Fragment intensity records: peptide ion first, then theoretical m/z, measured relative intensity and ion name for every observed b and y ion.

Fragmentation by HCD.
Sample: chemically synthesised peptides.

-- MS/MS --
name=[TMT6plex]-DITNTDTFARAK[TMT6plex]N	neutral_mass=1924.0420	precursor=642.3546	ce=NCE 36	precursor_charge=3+
# m/z	Rel. Int. %	Ion
133.06	2.0	y1
345.20	33.0	b1
359.23	2.0	y4^2
394.75	3.0	y5^2
458.28	13.0	b2
468.28	3.0	y6^2
490.32	10.0	y2
518.81	100.0	y7^2
559.33	13.0	b3
561.36	18.0	y3
626.85	3.0	y9^2
673.37	11.0	b4
682.85	6.0	b10^2
683.87	4.0	y10^2
718.37	1.0	b11^2
734.39	10.0	y11^2
774.42	4.0	b5
790.93	13.0	y12^2
889.45	39.0	b6
990.49	6.0	b7
1137.56	2.0	b8
1208.60	1.0	b9

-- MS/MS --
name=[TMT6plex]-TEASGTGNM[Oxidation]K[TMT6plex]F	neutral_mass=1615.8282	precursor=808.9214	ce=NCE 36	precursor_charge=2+
# m/z	Rel. Int. %	Ion
331.22	45.0	b1
460.26	100.0	b2
523.34	49.0	y2
531.30	59.0	b3
618.33	45.0	b4
670.38	6.0	y3
675.35	30.0	b5
726.38	16.0	b10^2
784.42	4.0	y4
833.42	23.0	b7
841.44	8.0	y5
942.49	5.0	y6
947.46	48.0	b8
999.51	8.0	y7
1086.55	12.0	y8
1157.58	11.0	y9
1286.62	7.0	y10

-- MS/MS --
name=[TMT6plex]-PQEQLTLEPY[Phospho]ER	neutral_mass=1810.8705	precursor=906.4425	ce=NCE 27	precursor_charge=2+
# m/z	Rel. Int. %	Ion
175.12	36.0	y1
304.16	4.0	y2
455.28	10.0	b2
584.32	16.0	b3
644.24	100.0	y4
712.38	13.0	b4
773.29	9.0	y5
825.47	20.0	b5
886.37	10.0	y6
926.51	11.0	b6
987.42	13.0	y7
1039.60	24.0	b7
1100.50	8.0	y8
1168.64	64.0	b8
1228.56	4.0	y9
1637.77	13.0	b11